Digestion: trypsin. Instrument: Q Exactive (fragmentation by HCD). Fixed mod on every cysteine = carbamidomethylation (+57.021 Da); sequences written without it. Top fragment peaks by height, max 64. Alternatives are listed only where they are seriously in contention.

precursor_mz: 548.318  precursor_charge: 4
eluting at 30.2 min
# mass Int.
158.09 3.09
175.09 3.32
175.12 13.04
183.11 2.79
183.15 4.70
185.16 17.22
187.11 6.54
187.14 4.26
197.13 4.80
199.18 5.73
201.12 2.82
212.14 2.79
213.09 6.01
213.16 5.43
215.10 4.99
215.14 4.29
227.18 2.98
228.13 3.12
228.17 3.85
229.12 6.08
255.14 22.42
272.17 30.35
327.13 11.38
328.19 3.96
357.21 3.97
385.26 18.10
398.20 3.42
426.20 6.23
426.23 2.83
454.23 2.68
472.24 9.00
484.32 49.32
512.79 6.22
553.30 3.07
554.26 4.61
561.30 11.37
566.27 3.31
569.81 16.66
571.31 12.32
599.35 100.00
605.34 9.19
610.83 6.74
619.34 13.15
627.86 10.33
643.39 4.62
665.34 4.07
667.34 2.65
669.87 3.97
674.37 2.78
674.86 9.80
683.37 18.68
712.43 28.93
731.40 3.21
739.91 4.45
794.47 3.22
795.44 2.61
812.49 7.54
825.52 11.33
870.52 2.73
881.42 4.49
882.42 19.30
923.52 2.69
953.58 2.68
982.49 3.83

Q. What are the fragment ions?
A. y1 +R (175.12), y2 +P (272.17), y3 +I (385.26), y4 +V (484.32), y5 +D (599.35), y6 +I (712.43), y7 +I (825.52), y8 +Q (953.58), b2 +KV (228.17), b3 +E (357.21), b4 +D (472.24), b5 +V (571.31), b7 +KL (812.49), b9 2+ +PD (512.79), b10 2+ +N (569.81), b11 2+ +V (619.34), b12 2+ +Q (683.37), b13 2+ +I (739.91), y1-NH3 (158.09), y2-NH3 (255.14), b4-H2O (454.23), b5-H2O (553.30), b7-H2O (794.47), b10-NH3 2+ (561.30), b11-NH3 2+ (610.83), b12-H2O 2+ (674.37), b12-NH3 2+ (674.86), b13-NH3 2+ (731.40), internal VI-CO (185.16), internal DV-CO (187.11), internal II-CO (199.18), internal VE-CO (201.12), internal PD (213.09), internal VI (213.16), internal DV (215.10), internal II (227.18), internal VQ (228.13), internal VE (229.12), internal PDN (327.13), internal IDV (328.19), internal PDNV (426.20), internal PDNVQ (554.26), internal PDNVQI (667.34)

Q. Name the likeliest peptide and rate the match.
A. KVEDVKLPDNVQIIDVIPR
Conf.: 0.99

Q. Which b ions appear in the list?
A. b2, b3, b4, b5, b7, b9, b10, b11, b12 and b13.